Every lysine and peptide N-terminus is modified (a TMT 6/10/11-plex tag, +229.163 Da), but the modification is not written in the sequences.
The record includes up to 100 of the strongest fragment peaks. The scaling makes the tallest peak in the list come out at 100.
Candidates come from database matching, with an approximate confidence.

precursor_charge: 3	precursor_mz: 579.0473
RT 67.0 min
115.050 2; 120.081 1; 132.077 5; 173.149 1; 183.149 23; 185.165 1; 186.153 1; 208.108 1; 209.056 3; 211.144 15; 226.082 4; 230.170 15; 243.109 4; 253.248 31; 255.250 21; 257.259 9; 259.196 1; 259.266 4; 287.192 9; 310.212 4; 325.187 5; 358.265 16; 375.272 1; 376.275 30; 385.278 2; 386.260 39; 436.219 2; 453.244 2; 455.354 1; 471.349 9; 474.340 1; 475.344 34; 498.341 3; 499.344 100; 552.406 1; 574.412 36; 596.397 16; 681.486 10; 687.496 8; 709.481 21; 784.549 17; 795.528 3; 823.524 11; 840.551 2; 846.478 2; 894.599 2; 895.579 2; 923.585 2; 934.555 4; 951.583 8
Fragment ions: {"b3": 499.344, "b2": 386.260, "y3": 574.412, "y2": 475.344, "y1": 376.275, "internal LP-CO": 183.149, "b5": 709.481, "y5": 784.549, "b4": 596.397, "a2": 358.265, "internal LP": 211.144, "tag ion": 230.170, "b6": 823.524, "a5": 681.486, "a3": 471.349, "b1": 287.192, "y4": 687.496, "b7": 951.583, "internal PIN": 325.187, "b7-NH3": 934.555, "internal NQ": 243.109, "internal VLP": 310.212, "a6": 795.528, "y6-NH3": 895.579, "a7": 923.585, "internal PINQ": 453.244, "a1": 259.196}
Proposed peptides: {"GVLPINQPIVVK": 0.99}
Chemical formula: C76[13C]8H145N17[15N]2O19
Calculated monoisotopic mass: 1734.1173 Da
Backbone bonds with an ion: 11 of 11
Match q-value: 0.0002
Precursor neutral mass: 1734.120 Da
Residues the ladder does not order: none

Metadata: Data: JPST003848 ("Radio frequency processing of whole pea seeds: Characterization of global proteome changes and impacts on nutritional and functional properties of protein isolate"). Sample organism: Lathyrus oleraceus subsp. oleraceus. The sample: material: seed protein isolate. Digestion enzyme: trypsin. Instrument used: Q Exactive.